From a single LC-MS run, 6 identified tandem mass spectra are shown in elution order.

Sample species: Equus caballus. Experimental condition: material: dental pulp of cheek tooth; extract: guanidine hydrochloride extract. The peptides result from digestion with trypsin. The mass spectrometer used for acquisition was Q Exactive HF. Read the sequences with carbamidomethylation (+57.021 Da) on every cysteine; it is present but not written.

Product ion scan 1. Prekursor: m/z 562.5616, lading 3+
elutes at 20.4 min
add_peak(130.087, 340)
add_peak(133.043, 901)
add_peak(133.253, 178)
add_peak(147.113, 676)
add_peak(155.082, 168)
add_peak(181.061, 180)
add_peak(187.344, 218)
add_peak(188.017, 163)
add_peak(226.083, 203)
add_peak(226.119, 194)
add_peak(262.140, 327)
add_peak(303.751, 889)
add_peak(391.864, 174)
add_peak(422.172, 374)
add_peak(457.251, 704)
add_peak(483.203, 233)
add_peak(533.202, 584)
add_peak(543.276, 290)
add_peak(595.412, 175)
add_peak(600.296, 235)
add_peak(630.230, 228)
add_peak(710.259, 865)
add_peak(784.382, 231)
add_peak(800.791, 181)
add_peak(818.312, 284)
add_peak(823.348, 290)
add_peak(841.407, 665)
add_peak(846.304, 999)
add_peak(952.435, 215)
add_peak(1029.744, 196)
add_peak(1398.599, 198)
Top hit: QDSCRSELCQCDK, high, 90%
Theoretical neutral mass: 1684.6603 Da
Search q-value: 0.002
What each peak is:
147.113 → y1
262.140 → y2
422.172 → y3
710.259 → y5
823.348 → y6
130.087 → y1-NH3
533.202 → y4-NH3
226.083 → b2-H2O
630.230 → b5-NH3
846.304 → b7-NH3
133.043 → imm(C(cam))

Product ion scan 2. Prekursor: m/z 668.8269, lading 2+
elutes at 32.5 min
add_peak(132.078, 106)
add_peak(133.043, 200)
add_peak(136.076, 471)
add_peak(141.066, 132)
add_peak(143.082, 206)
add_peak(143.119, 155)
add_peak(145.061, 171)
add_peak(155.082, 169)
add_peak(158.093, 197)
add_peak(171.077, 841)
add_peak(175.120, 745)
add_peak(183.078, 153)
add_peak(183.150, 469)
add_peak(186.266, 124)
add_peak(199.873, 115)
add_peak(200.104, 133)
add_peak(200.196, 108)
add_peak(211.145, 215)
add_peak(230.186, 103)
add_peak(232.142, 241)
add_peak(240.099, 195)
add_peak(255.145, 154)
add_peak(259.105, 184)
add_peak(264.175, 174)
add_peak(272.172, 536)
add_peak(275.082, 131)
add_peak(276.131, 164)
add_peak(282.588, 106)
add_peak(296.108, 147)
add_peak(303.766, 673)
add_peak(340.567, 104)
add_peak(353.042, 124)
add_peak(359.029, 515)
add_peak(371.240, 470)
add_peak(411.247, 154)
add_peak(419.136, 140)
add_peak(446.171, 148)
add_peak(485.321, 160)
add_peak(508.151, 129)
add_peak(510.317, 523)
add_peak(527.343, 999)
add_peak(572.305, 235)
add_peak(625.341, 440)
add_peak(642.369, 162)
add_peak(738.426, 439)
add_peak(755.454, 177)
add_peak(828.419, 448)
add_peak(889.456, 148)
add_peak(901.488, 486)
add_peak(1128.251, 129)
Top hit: SGNCYLDVRPR, very high, 99%
Theoretical neutral mass: 1335.6354 Da
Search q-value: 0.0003
What each peak is:
175.120 → y1
272.172 → y2
527.343 → y4
642.369 → y5
755.454 → y6
145.061 → b2
259.105 → b3
419.136 → b4
158.093 → y1-NH3
255.145 → y2-NH3
411.247 → y3-NH3
510.317 → y4-NH3
625.341 → y5-NH3
738.426 → y6-NH3
901.488 → y7-NH3
275.082 → NC internal
133.043 → imm(C(cam))
136.076 → imm(Y)

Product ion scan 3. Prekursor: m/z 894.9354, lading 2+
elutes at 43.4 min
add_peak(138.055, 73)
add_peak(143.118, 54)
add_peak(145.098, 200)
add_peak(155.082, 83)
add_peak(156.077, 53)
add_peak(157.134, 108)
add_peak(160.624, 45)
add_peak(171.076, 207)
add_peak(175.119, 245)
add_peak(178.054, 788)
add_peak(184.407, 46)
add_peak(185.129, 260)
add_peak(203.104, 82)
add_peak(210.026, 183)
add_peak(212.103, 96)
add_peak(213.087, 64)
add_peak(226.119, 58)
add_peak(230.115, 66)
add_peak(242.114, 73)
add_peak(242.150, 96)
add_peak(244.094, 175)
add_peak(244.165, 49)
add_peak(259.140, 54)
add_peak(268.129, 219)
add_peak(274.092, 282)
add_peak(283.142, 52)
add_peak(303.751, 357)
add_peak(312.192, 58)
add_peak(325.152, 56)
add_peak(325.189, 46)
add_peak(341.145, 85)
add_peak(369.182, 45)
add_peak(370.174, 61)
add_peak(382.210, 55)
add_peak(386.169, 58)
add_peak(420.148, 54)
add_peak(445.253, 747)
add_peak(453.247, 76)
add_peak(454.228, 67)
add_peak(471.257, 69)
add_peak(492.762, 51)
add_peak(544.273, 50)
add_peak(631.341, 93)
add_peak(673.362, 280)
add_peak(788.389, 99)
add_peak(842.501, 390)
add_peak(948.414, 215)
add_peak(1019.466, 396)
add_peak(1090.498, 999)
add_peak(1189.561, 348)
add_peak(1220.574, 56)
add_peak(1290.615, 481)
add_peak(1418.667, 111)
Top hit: LAGEGATVAACDLDGAAAR, very high, 99%
Theoretical neutral mass: 1787.8472 Da
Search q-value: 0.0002
What each peak is:
175.119 → y1
445.253 → y5
673.362 → y7
788.389 → y8
948.414 → y9
1019.466 → y10
1090.498 → y11
1189.561 → y12
1290.615 → y13
1418.667 → y15
185.129 → b2
242.150 → b3
157.134 → a2
212.103 → GAT-H2O internal
230.115 → GAT internal
244.094 → GEG internal

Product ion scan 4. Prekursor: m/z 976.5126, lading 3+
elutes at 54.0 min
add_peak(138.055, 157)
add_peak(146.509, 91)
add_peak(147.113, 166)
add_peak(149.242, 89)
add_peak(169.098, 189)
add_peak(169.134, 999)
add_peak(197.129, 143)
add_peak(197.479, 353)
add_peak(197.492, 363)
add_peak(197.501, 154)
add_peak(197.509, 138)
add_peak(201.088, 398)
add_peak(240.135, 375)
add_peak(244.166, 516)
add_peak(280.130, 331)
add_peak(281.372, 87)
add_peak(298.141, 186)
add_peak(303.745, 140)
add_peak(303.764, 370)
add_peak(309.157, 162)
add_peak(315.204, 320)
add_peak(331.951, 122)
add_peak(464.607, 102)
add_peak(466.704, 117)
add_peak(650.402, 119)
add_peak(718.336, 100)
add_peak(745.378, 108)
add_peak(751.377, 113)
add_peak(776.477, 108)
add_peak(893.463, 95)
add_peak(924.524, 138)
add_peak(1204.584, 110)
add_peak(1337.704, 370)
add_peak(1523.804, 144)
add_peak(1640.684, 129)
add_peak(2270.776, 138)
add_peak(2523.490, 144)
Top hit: EAPVPAASAGPAGAGLSSVETVTQEHVVAPK, high, 90%
Theoretical neutral mass: 2926.5036 Da
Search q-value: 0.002
What each peak is:
147.113 → y1
244.166 → y2
315.204 → y3
650.402 → y6
1337.704 → y12
1523.804 → y14
201.088 → b2
298.141 → b3
1204.584 → b15
280.130 → b3-H2O
240.135 → PAA internal

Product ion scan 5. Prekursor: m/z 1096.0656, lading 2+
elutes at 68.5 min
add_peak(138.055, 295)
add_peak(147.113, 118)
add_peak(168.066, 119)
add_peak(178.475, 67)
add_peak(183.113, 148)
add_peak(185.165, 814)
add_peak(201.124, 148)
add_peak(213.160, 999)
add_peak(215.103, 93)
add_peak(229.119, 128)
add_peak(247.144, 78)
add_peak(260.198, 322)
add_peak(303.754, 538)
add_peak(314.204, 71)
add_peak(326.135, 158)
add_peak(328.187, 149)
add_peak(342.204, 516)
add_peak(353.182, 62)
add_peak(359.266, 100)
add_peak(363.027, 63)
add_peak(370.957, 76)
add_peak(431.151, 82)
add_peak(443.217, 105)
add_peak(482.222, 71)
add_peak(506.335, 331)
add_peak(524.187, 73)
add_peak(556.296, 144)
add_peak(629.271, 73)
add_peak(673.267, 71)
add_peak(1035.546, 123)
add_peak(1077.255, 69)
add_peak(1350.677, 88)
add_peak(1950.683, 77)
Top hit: IVEVDVDADSLNSNDVFVLK, high, 90%
Theoretical neutral mass: 2190.1056 Da
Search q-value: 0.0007
What each peak is:
147.113 → y1
260.198 → y2
359.266 → y3
506.335 → y4
1035.546 → y9
213.160 → b2
342.204 → b3
556.296 → b5
185.165 → a2
314.204 → a3
183.113 → SL-H2O internal
201.124 → SL internal
215.103 → VD internal
229.119 → VE internal
247.144 → VF internal
328.187 → VEV internal
431.151 → NSND internal
443.217 → VEVD internal

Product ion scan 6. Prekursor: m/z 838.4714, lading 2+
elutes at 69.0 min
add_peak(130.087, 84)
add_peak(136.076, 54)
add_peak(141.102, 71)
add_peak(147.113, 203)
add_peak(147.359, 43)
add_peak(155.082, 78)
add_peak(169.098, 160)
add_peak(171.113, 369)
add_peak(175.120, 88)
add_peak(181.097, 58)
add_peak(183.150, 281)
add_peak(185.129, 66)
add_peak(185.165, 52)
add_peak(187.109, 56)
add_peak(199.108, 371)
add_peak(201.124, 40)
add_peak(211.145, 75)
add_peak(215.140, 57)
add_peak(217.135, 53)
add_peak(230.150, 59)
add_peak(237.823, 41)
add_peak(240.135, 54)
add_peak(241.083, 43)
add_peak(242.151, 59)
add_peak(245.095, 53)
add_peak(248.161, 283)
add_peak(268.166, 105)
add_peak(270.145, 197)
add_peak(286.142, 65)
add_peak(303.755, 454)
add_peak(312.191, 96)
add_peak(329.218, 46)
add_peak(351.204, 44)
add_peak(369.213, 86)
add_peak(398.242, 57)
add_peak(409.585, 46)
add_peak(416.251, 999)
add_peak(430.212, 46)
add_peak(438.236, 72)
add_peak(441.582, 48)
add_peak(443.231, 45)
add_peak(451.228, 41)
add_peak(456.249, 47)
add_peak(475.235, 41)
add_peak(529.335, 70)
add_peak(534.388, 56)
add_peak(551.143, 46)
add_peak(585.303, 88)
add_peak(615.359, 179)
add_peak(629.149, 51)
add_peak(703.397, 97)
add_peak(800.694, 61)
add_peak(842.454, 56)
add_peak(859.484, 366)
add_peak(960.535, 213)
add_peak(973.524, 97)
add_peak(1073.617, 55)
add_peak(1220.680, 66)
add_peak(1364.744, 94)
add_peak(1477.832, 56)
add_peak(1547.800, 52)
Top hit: TPIGSFLGSLSSLPATK, very high, 99%
Theoretical neutral mass: 1674.9192 Da
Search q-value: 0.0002
What each peak is:
147.113 → y1
248.161 → y2
416.251 → y4
529.335 → y5
703.397 → y7
960.535 → y10
1073.617 → y11
1220.680 → y12
1364.744 → y14
1477.832 → y15
199.108 → b2
312.191 → b3
369.213 → b4
456.249 → b5
973.524 → b10
130.087 → y1-NH3
230.150 → y2-H2O
398.242 → y4-H2O
181.097 → b2-H2O
351.204 → b4-H2O
438.236 → b5-H2O
585.303 → b6-H2O
842.454 → b9-H2O
171.113 → a2
141.102 → PA-CO internal
169.098 → PA internal
183.150 → PI-CO internal
201.124 → SL internal
211.145 → PI internal
268.166 → PIG internal
270.145 → PAT internal